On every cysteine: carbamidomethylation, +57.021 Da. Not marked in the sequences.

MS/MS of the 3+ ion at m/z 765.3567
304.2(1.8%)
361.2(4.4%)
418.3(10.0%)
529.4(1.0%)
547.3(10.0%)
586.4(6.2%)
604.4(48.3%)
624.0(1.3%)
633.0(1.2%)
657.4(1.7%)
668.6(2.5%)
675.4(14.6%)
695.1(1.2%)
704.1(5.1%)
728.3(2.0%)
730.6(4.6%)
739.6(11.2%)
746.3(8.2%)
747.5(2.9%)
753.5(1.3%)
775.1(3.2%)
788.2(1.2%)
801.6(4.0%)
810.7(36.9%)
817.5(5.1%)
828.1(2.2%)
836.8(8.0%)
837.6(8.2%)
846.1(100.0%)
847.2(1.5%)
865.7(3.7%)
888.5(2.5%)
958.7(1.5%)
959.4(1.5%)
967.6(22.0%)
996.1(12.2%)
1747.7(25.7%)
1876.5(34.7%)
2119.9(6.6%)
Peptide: RGP(ox)GFGGYGPGSSAAAAAAAGEGGER
Match confidence: less likely, 30%
Runners-up: RGPGFGGYGP(ox)GSSAAAAAAAGEGGER (less likely, 5%); something else (more likely than not, 65%)
Identified fragments, taking the likeliest candidate:
304.2(1.8%) y2
361.2(4.4%) y3
418.3(10.0%) y4
529.4(1.0%) none
547.3(10.0%) y5
586.4(6.2%) none
604.4(48.3%) y6
624.0(1.3%) none
633.0(1.2%) none
657.4(1.7%) none
668.6(2.5%) b15++
675.4(14.6%) y7
695.1(1.2%) none
704.1(5.1%) b16++
728.3(2.0%) none
730.6(4.6%) b17-H2O++
739.6(11.2%) b17++
746.3(8.2%) y8
747.5(2.9%) y8 13C
753.5(1.3%) none
775.1(3.2%) b18++
788.2(1.2%) none
801.6(4.0%) b19-H2O++
810.7(36.9%) b19++
817.5(5.1%) y9
828.1(2.2%) none
836.8(8.0%) b20-H2O++
837.6(8.2%) none
846.1(100.0%) b20++
847.2(1.5%) none
865.7(3.7%) none
888.5(2.5%) y10
958.7(1.5%) none
959.4(1.5%) y11
967.6(22.0%) b23++
996.1(12.2%) b24++
1747.7(25.7%) b21
1876.5(34.7%) none
2119.9(6.6%) b25

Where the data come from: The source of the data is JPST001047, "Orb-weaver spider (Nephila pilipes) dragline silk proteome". The sample originates from Nephila pilipes. Sample details: material: dragline silk. Cleaved with trypsin. The data come from LTQ Orbitrap. Fragment tolerance: 0.5 m/z.